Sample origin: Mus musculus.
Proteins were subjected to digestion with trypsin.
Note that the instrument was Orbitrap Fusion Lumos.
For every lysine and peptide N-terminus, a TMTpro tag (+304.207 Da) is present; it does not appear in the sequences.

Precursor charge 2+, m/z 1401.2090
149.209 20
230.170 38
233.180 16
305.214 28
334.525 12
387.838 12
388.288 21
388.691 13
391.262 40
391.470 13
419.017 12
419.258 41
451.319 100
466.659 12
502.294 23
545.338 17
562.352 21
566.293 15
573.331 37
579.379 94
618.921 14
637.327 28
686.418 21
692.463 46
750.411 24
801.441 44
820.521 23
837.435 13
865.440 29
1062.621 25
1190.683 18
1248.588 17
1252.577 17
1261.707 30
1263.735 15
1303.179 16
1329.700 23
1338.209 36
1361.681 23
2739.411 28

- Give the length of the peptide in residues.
  19 amino acid residues.

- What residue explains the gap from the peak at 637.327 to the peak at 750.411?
  Measured gap 113.084 versus residue mass 113.084: a match to leucine or isoleucine (L/I).

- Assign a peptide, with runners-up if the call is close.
  NM[Oxidation]ALDM[Oxidation]GNEIDAQNQQIQK [confident]

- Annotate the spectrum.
  305.214 [intact tag]; 391.262 [a1]; 419.258 [b1]; 451.319 [y1]; 502.294 [b2-CH4SO]; 562.352 [y2-NH3]; 566.293 [b2]; 573.331 [b3-CH4SO]; 579.379 [y2]; 637.327 [b3]; 686.418 [b4-CH4SO]; 692.463 [y3]; 750.411 [b4]; 801.441 [b5-CH4SO]; 820.521 [y4]; 865.440 [b5]; 1062.621 [y6]; 1190.683 [y7]; 1248.588 [b9-CH4SO]; 1261.707 [y8]

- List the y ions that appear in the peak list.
  y1, y2, y3, y4, y6, y7 and y8.